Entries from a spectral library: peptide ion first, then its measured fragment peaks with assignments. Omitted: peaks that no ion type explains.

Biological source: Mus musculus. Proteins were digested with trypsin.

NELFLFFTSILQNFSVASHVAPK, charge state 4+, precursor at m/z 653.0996
120.081 : 1000 "imm F"
129.102 : 50 "y1-H2O"
147.113 : 50 "y1"
173.128 : 100 "int(SI-CO)"
201.123 : 69 "int(SI)"
216.098 : 152 "a2"
226.082 : 104 "b2-H2O"
226.154 : 49 "y2-H2O"
233.165 : 143 "int(LF-CO)"
242.150 : 123 "int(LQ)"
243.109 : 55 "int(QN)"
244.092 : 255 "b2"
244.165 : 260 "y2"
261.159 : 162 "int(LF)"
315.202 : 161 "y3"
356.192 : 50 "int(LQN)"
357.176 : 239 "b3"
395.203 : 60 "int(VASH)"
487.219 : 50 "b4-NH3"
504.244 : 127 "b4"
617.330 : 106 "b5"
633.833 : 73 "y12-H2O 2+"
634.328 : 148 "y12-NH3 2+"
638.361 : 115 "y6"
642.838 : 72 "y12 2+"
699.380 : 115 "y13 2+"
709.398 : 236 "y7"
747.372 : 68 "b6-NH3"
764.397 : 105 "b6"
808.470 : 116 "y8"
895.498 : 267 "y9"
1042.563 : 123 "y10"
1156.609 : 189 "y11"
1284.669 : 66 "y12"
Confidence in the match: 99%